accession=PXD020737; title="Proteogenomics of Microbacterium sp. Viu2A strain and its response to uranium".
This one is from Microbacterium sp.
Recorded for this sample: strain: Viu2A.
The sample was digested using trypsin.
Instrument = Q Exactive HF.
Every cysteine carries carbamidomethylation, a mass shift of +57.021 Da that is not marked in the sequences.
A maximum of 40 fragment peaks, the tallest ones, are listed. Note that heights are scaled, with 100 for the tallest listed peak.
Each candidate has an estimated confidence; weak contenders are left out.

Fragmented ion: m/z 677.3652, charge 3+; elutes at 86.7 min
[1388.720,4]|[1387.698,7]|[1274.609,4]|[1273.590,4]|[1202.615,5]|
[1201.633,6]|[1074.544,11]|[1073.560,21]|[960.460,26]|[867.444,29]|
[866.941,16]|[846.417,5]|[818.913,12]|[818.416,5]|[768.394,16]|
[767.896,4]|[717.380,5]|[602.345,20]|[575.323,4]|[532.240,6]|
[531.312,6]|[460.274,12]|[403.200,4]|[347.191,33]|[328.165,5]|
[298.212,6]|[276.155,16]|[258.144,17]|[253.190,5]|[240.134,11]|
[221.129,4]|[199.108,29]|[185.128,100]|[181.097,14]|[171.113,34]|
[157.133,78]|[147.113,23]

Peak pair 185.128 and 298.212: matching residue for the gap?
They sit 113.084 apart, and that matches leucine or isoleucine (L/I) (residue mass 113.084).

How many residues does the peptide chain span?
The peptide is 19 residues long.

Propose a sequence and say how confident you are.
{"ALIPTFGEKLNEDAALAEK": "99%"}

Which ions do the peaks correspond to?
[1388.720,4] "?"|[1387.698,7] "y13"|[1274.609,4] "?"|[1273.590,4] "?"|[1202.615,5] "?"|
[1201.633,6] "y11"|[1074.544,11] "?"|[1073.560,21] "y10"|[960.460,26] "y9"|[867.444,29] "y16^2 iso1"|
[866.941,16] "y16^2"|[846.417,5] "y8"|[818.913,12] "?"|[818.416,5] "y15^2"|[768.394,16] "?"|
[767.896,4] "y14^2"|[717.380,5] "y7"|[602.345,20] "y6"|[575.323,4] "?"|[532.240,6] "internal PTFGE"|
[531.312,6] "y5"|[460.274,12] "y4"|[403.200,4] "internal PTFG"|[347.191,33] "y3"|[328.165,5] "?"|
[298.212,6] "b3"|[276.155,16] "y2"|[258.144,17] "y2-H2O"|[253.190,5] "?"|[240.134,11] "?"|
[221.129,4] "?"|[199.108,29] "internal PT"|[185.128,100] "b2"|[181.097,14] "internal PT-H2O"|[171.113,34] "internal PT-CO"|
[157.133,78] "a2"|[147.113,23] "y1"